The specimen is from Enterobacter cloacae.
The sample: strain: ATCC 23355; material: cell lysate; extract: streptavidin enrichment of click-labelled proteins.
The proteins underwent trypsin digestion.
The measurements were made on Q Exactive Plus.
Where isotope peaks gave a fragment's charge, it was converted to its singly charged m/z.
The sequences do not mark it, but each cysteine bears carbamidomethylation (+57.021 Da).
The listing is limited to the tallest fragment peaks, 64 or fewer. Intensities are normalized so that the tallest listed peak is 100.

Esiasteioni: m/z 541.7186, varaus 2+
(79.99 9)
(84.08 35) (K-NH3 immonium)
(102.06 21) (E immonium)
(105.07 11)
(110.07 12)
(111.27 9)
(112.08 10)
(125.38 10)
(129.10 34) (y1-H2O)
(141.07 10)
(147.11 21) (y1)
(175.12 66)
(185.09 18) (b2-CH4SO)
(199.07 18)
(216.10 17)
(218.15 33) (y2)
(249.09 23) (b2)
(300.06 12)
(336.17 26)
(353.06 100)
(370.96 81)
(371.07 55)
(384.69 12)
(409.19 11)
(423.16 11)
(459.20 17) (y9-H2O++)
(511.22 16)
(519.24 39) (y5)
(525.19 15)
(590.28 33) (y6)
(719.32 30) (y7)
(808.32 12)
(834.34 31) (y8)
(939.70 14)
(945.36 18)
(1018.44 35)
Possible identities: {"M(+15.99)TDEAGEDAK": 0.99}
Mods: oxidation on M1
Precursor error: -0.7 ppm
Explained intensity: 36%
Protein match: Inorganic pyrophosphatase (ppa, A0A267WI06)
Location: 96-105
Organism: Enterobacter cloacae
Measured neutral mass: 1081.423 Da